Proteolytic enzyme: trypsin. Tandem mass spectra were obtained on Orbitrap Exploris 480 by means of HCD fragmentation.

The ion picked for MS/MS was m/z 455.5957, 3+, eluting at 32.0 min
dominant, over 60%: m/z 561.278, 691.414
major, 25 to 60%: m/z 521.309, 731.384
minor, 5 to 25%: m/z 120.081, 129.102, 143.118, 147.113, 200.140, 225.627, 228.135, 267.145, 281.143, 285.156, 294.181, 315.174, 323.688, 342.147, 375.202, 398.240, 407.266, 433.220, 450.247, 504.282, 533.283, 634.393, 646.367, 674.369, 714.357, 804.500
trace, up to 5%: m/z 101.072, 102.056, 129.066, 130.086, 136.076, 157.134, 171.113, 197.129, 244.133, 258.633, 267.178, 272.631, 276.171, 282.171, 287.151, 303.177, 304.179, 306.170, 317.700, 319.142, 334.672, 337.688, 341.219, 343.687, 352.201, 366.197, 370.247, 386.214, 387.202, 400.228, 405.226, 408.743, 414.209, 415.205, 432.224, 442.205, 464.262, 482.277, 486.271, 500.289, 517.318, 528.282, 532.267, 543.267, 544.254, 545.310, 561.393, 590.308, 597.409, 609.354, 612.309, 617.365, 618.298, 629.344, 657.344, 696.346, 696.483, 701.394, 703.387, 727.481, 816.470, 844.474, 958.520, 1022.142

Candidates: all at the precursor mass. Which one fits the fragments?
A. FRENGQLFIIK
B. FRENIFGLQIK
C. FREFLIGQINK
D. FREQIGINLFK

D, sequence FREQIGINLFK.

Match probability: 99%
Peak identities: {"101.072": "imm(Q)", "102.056": "imm(E)", "120.081": "imm(F)", "129.102": "y(1)-H2O", "130.086": "y(1)-NH3", "143.118": "internal-IG-CO", "147.113": "y(1)", "171.113": "internal-IG", "200.140": "internal-IN-CO", "228.135": "internal-IN", "272.631": "b(4)-NH3²⁺", "276.171": "y(2)-H2O", "281.143": "b(4)²⁺", "285.156": "internal-GIN", "287.151": "b(2)-NH3", "294.181": "y(2)", "304.179": "b(2)", "317.700": "y(5)²⁺", "337.688": "b(5)²⁺", "341.219": "internal-INL", "366.197": "b(6)²⁺", "375.202": "internal-NLF", "398.240": "internal-IGIN", "405.226": "a(3)", "407.266": "y(3)", "414.209": "internal-REQ", "415.205": "b(3)-H2O", "433.220": "b(3)", "504.282": "y(4)-NH3", "521.309": "y(4)", "533.283": "a(4)", "543.267": "b(4)-H2O", "544.254": "b(4)-NH3", "561.278": "b(4)", "609.354": "y(10)²⁺", "617.365": "y(5)-NH3", "634.393": "y(5)", "646.367": "a(5)", "674.369": "b(5)", "691.414": "y(6)", "703.387": "a(6)", "714.357": "b(6)-NH3", "731.384": "b(6)", "804.500": "y(7)", "816.470": "a(7)", "844.474": "b(7)", "958.520": "b(8)"}